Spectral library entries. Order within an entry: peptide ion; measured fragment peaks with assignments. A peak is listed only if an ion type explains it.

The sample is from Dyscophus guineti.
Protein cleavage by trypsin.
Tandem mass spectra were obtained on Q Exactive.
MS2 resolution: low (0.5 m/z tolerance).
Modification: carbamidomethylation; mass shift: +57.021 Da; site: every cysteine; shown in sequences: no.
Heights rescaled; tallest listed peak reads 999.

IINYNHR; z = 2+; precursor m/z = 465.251
199.04 518 "a2"
227.09 291 "b2"
312.11 94 "y2"
352.12 351 "y5(2+)"
408.61 121 "y6(2+)"
426.15 255 "y3"
589.28 126 "y4"
703.31 999 "y5"
755.39 41 "b6"
Confidence: 99%